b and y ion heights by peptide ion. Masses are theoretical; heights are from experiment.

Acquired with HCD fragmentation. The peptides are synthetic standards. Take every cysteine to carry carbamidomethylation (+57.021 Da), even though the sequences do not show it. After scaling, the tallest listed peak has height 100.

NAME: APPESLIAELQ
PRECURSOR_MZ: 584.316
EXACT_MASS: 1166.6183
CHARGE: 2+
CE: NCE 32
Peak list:
147.08  100% "y1", 169.10  8% "b2", 260.16  40% "y2", 460.24  5% "y4", 482.22  5% "b5"
595.31  17% "b6", 708.39  33% "b7", 779.43  21% "b8", 908.47  38% "b9", 1021.56  7% "b10"
$$$$

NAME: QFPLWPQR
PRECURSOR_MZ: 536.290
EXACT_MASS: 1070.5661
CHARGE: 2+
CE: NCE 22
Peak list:
175.12  1% "y1", 276.13  42% "b2", 373.19  1% "b3", 398.73  70% "y6++", 400.23  80% "y3"
472.26  4% "y7++", 486.27  2% "b4", 586.31  19% "y4", 672.35  4% "b5", 699.39  4% "y5"
796.45  100% "y6"
$$$$

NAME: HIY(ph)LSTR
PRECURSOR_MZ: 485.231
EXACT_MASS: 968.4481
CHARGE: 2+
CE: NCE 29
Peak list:
175.12  27% "y1", 251.15  37% "b2", 276.17  5% "y2", 363.20  3% "y3", 416.70  7% "y6++"
476.28  9% "y4", 494.18  6% "b3", 607.26  5% "b4", 694.30  2% "b5", 719.31  100% "y5"
832.40  74% "y6"
$$$$

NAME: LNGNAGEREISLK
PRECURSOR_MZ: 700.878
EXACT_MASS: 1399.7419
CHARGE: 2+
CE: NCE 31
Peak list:
147.11  100% "y1", 228.13  13% "b2", 260.20  37% "y2", 285.16  14% "b3", 347.23  42% "y3"
399.20  6% "b4", 460.31  14% "y4", 470.24  10% "b5", 471.23  9% "b9++", 501.78  9% "y9++"
558.80  16% "y10++", 571.28  16% "b11++", 587.31  45% "y11++", 745.46  15% "y6", 812.40  7% "b8"
931.52  50% "y8", 941.44  24% "b9", 1002.56  24% "y9", 1054.53  34% "b10", 1116.60  20% "y10"
1141.56  46% "b11", 1173.62  30% "y11", 1254.64  50% "b12"
$$$$

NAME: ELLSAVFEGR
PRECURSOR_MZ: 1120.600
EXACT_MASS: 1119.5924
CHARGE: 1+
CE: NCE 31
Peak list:
175.12  47% "y1", 232.14  100% "y2", 243.13  19% "b2", 356.22  12% "b3", 361.18  12% "y3"
443.25  8% "b4", 508.25  23% "y4", 514.29  34% "b5", 607.32  10% "y5", 613.36  30% "b6"
678.36  14% "y6", 760.42  10% "b7", 765.39  8% "y7", 878.47  12% "y8", 991.56  42% "y9"
$$$$

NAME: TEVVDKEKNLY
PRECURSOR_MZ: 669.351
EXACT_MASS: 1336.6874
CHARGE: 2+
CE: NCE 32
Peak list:
182.08  5% "y1", 231.10  100% "b2", 295.17  6% "y2", 330.17  29% "b3", 409.21  1% "y3"
429.23  2% "b4", 455.24  2% "y7++", 504.77  3% "y8++", 522.27  7% "b9++", 537.30  9% "y4"
544.26  2% "b5", 554.31  8% "y9++", 578.81  3% "b10++", 618.83  1% "y10++", 666.35  5% "y5"
794.44  8% "y6", 801.40  4% "b7", 909.47  18% "y7", 929.49  3% "b8", 1008.54  16% "y8"
1043.54  3% "b9", 1107.60  9% "y9"
$$$$

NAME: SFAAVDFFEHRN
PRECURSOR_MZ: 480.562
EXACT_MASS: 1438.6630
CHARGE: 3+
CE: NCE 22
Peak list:
235.11  19% "b2", 306.14  5% "b3", 425.20  3% "y6++", 426.22  2% "y3", 482.72  4% "y7++"
532.25  10% "y8++", 555.26  2% "y4", 567.77  23% "y9++", 603.29  100% "y10++", 676.82  2% "y11++"
702.33  2% "y5", 964.43  2% "y7"
$$$$

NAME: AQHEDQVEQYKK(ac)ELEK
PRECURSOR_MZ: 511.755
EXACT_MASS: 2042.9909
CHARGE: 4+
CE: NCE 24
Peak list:
147.11  5% "y1", 276.16  4% "y2", 291.12  10% "b5++", 355.15  18% "b6++", 389.24  1% "y3"
404.68  9% "b7++", 408.74  1% "y6++", 445.91  7% "y10+++", 469.20  2% "b8++", 490.28  8% "y7++"
554.31  19% "y8++", 581.23  7% "b5", 615.64  10% "y14+++", 618.83  100% "y9++", 658.33  4% "y15+++"
668.36  58% "y10++", 709.29  32% "b6", 732.39  5% "y11++", 808.36  4% "b7", 816.48  2% "y6"
$$$$